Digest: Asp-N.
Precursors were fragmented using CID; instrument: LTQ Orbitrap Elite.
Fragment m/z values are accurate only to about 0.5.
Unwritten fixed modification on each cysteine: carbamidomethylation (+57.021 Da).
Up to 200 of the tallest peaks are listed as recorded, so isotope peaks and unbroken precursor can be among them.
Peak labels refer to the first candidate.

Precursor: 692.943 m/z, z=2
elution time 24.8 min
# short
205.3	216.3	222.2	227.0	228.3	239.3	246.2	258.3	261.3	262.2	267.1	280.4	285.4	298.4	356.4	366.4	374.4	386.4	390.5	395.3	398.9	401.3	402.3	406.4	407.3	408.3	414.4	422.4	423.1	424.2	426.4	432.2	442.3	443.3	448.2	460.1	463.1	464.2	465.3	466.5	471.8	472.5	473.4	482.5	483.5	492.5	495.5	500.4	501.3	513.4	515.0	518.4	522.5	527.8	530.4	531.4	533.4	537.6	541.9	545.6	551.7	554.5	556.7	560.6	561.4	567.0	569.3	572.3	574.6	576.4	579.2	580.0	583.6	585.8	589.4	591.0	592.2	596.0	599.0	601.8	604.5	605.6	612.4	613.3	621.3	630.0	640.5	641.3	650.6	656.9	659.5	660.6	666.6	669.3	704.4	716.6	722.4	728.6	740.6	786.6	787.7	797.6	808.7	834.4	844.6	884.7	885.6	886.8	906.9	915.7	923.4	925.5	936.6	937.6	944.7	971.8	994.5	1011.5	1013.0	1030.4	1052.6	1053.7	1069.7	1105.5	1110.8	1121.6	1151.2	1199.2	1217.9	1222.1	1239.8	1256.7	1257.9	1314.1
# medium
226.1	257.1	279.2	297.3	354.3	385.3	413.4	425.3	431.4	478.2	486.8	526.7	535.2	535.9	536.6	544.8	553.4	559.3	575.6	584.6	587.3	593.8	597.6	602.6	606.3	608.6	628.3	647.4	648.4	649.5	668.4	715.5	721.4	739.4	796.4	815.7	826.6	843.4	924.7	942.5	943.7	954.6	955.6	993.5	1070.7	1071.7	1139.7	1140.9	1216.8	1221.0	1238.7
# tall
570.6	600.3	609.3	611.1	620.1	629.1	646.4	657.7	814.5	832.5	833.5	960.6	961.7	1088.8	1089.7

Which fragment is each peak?
246.2: y2 +VK; 431.4: y4 +GK; 559.3: y5 +K; 646.4: y6 +S; 832.5: y7 +W; 960.6: y8 +K; 1088.8: y9 +K; 544.8: y9 2+; 1216.8: y10 +K; 609.3: y10 2+; 657.7: y11 2+ +P; 297.3: b3 +APK; 425.3: b4 +K; 553.4: b5 +K; 739.4: b6 +W; 826.6: b7 +S; 954.6: b8 +K; 1139.7: b10 +GK; 570.6: b10 2+; 1238.7: b11 +V; 620.1: b11 2+; 228.3: y2-H2O; 1070.7: y9-H2O; 535.9: y9-H2O 2+; 279.2: b3-H2O; 407.3: b4-H2O; 721.4: b6-H2O; 993.5: b9-H2O; 426.4: b4 M+1; 432.2: y4 M+1; 554.5: b5 M+1; 647.4: y6 M+1; 740.6: b6 M+1; 833.5: y7 M+1; 955.6: b8 M+1; 961.7: y8 M+1; 994.5: b9-H2O M+1; 1089.7: y9 M+1; 1140.9: b10 M+1; 1217.9: y10 M+1; 1239.8: b11 M+1

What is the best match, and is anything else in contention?
APKKKWSKGKVK (99%)

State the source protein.
Small ribosomal subunit protein eS25A (rps2502, P79009), residues 2 to 13; number of other genes with the same peptide: 1.